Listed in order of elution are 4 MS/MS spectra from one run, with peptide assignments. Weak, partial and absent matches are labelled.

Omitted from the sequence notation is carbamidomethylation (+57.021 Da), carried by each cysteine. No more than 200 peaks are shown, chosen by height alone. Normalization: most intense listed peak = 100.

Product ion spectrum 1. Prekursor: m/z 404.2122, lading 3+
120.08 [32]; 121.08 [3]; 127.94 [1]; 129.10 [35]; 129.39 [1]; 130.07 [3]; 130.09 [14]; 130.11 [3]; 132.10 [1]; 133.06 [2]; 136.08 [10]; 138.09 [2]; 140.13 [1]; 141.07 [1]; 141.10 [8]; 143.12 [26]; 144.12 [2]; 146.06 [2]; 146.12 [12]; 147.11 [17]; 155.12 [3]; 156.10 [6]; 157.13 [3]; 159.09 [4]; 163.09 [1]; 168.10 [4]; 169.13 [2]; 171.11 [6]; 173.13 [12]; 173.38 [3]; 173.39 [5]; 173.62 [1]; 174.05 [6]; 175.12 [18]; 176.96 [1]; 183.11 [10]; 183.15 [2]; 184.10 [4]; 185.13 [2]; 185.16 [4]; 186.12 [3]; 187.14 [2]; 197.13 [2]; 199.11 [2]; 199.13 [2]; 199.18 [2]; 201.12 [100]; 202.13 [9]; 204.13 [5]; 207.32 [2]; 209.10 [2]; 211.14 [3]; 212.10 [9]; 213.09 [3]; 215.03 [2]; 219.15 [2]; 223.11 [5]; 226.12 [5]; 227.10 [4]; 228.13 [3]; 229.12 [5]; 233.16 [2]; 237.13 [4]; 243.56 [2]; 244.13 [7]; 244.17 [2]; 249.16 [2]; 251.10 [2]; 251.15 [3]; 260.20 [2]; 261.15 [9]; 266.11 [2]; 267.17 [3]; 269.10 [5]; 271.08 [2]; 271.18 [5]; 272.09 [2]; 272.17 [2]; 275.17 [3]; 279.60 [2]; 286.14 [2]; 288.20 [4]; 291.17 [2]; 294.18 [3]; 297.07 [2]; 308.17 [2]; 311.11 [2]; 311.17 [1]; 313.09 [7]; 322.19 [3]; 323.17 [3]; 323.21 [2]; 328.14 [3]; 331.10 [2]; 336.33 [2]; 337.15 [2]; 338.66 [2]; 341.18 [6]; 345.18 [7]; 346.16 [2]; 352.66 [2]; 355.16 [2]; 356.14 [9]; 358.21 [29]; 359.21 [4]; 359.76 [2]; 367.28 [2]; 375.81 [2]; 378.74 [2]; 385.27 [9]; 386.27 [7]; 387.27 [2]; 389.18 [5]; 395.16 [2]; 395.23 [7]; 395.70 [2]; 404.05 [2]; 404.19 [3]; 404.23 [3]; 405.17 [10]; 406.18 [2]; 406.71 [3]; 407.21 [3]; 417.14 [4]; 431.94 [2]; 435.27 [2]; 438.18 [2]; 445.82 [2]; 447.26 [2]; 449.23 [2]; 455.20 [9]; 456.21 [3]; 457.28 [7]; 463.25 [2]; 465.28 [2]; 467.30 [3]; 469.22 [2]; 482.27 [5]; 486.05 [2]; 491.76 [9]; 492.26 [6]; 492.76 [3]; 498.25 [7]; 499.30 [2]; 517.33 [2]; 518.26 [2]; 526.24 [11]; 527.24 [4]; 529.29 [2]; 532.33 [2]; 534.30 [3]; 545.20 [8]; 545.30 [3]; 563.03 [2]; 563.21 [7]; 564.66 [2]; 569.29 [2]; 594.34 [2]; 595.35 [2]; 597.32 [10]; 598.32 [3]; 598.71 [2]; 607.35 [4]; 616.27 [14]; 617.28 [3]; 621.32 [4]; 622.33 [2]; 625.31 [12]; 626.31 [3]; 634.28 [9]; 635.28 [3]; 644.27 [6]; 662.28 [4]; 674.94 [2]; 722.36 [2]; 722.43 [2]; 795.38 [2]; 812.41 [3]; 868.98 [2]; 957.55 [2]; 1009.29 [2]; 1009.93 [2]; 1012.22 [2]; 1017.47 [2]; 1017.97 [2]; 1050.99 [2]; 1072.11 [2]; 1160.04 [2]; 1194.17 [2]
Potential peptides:
1. DLGIW[+31.9898]HVPNK (probable)
Fragment matches:
- 129.10: y1-H2O
- 130.09: y1-NH3
- 147.11: y1
- 159.09: imm(W)
- 201.12: a2
- 202.13: a2 isotope
- 229.12: b2
- 244.13: y2-NH3
- 261.15: y2
- 286.14: b3
- 311.17: int. VPN
- 341.18: y3-NH3
- 358.21: y3
- 359.21: y3 isotope
- 389.18: int. GIW[+31.9898]
- 406.71: y6++
- 407.21: y6++ isotope
- 455.20: int. W[+31.9898]HV
- 456.21: int. W[+31.9898]HV isotope
- 457.28: y4
- 463.25: y7++
- 469.22: int. IW[+31.9898]H
- 491.76: y8++
- 492.26: y8++ isotope
- 492.76: y8++ 2nd isotope
- 526.24: int. GIW[+31.9898]H
- 527.24: int. GIW[+31.9898]H isotope
- 594.34: y5
- 795.38: y6-NH3
- 812.41: y6

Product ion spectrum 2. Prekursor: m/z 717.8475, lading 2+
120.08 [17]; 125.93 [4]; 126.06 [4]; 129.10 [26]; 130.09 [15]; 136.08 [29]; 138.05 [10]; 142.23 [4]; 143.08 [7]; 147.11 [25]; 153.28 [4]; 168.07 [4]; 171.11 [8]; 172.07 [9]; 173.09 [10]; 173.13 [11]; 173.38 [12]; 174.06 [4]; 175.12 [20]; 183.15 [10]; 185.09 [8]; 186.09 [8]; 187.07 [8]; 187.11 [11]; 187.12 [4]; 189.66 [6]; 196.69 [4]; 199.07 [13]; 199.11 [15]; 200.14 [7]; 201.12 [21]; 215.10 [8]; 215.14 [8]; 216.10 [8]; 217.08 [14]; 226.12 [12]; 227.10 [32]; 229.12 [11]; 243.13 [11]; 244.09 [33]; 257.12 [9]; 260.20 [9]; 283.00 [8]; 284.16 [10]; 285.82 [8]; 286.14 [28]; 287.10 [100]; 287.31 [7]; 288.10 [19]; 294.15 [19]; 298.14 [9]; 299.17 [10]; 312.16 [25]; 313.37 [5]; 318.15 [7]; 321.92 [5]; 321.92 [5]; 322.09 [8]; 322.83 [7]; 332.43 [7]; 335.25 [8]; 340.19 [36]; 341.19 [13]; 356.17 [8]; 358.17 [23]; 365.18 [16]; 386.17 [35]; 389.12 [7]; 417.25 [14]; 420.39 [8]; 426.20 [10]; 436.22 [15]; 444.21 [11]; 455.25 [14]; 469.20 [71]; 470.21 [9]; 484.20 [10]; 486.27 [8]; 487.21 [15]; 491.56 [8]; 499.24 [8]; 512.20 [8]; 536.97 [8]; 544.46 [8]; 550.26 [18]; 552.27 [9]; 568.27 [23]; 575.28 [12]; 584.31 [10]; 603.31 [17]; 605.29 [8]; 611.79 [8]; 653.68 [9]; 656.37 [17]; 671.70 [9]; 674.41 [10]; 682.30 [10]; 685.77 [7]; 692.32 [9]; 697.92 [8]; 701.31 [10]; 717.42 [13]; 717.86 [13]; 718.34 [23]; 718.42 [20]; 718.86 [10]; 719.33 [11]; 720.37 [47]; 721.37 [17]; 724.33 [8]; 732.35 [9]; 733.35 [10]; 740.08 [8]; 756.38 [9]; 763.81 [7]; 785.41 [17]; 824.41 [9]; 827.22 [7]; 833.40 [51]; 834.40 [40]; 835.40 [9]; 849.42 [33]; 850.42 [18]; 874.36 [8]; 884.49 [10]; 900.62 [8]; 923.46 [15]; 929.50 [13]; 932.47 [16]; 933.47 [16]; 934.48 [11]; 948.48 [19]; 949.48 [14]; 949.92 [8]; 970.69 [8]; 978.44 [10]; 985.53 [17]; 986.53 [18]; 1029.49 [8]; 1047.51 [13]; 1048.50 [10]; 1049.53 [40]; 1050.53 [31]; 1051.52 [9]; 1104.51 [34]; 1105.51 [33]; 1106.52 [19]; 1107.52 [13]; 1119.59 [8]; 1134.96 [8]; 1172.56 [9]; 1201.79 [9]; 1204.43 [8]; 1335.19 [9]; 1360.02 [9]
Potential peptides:
1. ESIGDVTEADLER as its M+1 isotope (probable)
Fragment matches:
- 175.12: y1
- 199.07: b2-H2O
- 217.08: b2
- 312.16: b3-H2O
- 358.17: y6-NH3++
- 417.25: y3
- 484.20: b5-H2O
- 603.31: y5
- 732.35: y6
- 733.35: y6 isotope
- 833.40: y7
- 834.40: y7 isotope
- 835.40: y7 2nd isotope
- 932.47: y8
- 933.47: y8 isotope
- 934.48: y8 2nd isotope
- 1029.49: y9-H2O
- 1047.51: y9
- 1104.51: y10
- 1105.51: y10 isotope
- 1106.52: y10 2nd isotope
- 1107.52: y10 3rd isotope

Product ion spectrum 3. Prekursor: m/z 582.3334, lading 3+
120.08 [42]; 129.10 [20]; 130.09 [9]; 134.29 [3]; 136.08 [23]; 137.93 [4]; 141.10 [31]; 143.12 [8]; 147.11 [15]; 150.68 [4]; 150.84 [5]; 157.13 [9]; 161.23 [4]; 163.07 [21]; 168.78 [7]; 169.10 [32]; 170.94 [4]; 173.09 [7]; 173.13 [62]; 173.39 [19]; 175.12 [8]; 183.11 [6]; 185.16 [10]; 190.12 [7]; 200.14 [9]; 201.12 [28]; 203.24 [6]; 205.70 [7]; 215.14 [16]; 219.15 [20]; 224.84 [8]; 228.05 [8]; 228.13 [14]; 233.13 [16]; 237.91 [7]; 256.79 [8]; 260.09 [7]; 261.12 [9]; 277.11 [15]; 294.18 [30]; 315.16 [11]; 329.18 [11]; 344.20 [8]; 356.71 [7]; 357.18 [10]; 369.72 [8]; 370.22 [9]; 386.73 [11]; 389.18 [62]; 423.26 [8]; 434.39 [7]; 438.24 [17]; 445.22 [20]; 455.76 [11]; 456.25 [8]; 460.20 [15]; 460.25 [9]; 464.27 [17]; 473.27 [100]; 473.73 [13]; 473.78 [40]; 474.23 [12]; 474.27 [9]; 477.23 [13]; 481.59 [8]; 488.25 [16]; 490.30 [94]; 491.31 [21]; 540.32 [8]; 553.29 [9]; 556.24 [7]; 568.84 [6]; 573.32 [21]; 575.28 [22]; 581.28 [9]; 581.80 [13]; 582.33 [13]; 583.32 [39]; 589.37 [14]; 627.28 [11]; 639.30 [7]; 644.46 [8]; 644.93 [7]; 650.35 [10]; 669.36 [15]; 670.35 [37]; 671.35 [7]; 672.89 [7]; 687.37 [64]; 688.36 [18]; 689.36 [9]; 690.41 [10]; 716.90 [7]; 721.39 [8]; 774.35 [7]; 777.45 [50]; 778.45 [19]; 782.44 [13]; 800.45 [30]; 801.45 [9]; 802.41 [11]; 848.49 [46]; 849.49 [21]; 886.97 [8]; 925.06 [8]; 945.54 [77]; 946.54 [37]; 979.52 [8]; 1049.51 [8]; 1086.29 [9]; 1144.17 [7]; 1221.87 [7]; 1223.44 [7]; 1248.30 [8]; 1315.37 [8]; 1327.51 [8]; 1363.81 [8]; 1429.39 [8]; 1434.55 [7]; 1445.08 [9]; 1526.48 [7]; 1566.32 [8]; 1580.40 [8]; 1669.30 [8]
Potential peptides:
1. SKEEIVIPASTVPVFK as its M+1 isotope (secure)
Fragment matches:
- 120.08: imm(F)
- 129.10: y1-H2O
- 130.09: y1-NH3
- 147.11: y1
- 173.09: b3++
- 294.18: y2
- 344.20: int. PVF
- 357.18: int. PAST
- 456.25: int. PASTV
- 464.27: y9-H2O++
- 473.27: y9++
- 473.78: y9++ isotope
- 490.30: y4
- 491.31: y4 isotope
- 589.37: y5
- 690.41: y6
- 716.90: b14-H2O++
- 777.45: y7
- 778.45: y7 isotope
- 848.49: y8
- 849.49: y8 isotope
- 945.54: y9
- 946.54: y9 isotope

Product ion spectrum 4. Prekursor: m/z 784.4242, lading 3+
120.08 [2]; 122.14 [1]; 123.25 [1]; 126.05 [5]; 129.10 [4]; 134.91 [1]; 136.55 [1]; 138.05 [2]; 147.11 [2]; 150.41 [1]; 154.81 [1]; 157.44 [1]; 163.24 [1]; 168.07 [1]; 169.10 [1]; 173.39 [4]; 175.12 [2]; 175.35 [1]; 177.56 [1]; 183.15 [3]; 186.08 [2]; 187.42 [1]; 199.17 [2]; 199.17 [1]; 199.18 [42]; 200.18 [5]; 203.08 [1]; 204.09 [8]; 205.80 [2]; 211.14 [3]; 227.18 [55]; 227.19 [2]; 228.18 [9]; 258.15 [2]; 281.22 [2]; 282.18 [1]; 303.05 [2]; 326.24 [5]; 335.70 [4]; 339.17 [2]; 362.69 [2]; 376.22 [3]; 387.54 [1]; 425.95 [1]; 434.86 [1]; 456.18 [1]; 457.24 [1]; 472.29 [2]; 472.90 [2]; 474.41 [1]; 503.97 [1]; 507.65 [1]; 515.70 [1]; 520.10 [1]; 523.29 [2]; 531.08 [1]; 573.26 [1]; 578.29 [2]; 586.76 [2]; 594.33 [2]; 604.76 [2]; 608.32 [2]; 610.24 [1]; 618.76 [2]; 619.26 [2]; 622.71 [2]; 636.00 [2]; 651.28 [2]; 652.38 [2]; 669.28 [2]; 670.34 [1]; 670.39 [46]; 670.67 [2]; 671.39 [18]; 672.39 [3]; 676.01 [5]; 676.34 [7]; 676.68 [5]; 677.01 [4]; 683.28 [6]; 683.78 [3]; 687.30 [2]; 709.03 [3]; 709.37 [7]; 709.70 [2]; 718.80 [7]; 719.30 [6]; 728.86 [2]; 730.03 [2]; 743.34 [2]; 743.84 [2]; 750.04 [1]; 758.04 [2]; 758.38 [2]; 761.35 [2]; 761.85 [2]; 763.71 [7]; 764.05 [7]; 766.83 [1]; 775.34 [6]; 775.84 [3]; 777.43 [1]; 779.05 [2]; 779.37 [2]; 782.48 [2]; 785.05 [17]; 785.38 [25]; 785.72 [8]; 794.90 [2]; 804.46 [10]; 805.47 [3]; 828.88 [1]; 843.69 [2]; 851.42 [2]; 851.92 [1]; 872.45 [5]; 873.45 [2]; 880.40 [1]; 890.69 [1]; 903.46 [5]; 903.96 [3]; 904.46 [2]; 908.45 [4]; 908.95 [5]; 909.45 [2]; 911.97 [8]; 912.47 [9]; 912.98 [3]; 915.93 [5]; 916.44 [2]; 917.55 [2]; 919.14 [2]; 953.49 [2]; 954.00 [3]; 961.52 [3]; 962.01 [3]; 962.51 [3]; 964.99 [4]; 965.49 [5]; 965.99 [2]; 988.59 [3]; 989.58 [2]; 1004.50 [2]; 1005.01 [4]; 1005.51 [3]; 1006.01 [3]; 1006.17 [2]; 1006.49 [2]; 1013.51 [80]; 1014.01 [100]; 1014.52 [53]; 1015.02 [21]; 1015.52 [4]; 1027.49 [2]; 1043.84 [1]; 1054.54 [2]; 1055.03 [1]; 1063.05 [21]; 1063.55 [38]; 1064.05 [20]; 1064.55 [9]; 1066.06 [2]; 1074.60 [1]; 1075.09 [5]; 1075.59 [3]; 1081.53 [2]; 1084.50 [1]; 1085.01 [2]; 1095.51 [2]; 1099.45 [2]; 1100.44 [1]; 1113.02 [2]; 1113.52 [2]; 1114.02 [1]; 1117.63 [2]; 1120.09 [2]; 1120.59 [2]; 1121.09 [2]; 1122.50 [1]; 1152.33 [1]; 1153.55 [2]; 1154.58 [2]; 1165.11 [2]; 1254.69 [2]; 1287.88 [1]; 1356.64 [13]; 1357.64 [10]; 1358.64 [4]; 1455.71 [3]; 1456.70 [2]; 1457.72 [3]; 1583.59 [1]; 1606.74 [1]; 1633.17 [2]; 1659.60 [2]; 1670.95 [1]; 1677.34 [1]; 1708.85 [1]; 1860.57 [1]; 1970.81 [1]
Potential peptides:
1. IIVPLNN[+203.0794]RENISDPTSPLR (uncertain)
2. IIVPLNNREN[+203.0794]ISDPTSPLR (uncertain)
3. IIVPLN[+203.0794]NRENISDPTSPLR (outside chance)
The doubt is over which residue is modified.
Fragment matches, taking the likeliest candidate:
- 175.12: y1
- 183.15: int. PL-CO
- 199.18: a2
- 200.18: a2 isotope
- 211.14: int. PL
- 227.18: b2
- 228.18: b2 isotope
- 326.24: b3
- 335.70: y6++
- 472.29: y4
- 652.38: y6-H2O
- 670.39: y6
- 671.39: y6 isotope
- 672.39: y6 2nd isotope
- 676.01: y16+++
- 676.34: y16+++ isotope
- 676.68: y16+++ 2nd isotope
- 677.01: y16+++ 3rd isotope
- 709.03: y17+++
- 709.37: y17+++ isotope
- 709.70: y17+++ 2nd isotope
- 851.42: y13++
- 851.92: y13++ isotope
- 872.45: y8
- 873.45: y8 isotope
- 908.45: y14++
- 908.95: y14++ isotope
- 909.45: y14++ 2nd isotope
- 964.99: y15++
- 965.49: y15++ isotope
- 965.99: y15++ 2nd isotope
- 1004.50: y16-H2O++
- 1013.51: y16++
- 1014.01: y16++ isotope
- 1014.52: y16++ 2nd isotope
- 1015.02: y16++ 3rd isotope
- 1054.54: y17-NH3++
- 1055.03: y17-NH3++ isotope
- 1063.05: y17++
- 1063.55: y17++ isotope
- 1064.05: y17++ 2nd isotope
- 1064.55: y17++ 3rd isotope

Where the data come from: Sample conditions: organism: human gut microbiota; material: fecal microbes (stool). Enzyme used for proteolysis: trypsin. The spectra come from Orbitrap Fusion, and fragmentation was by HCD.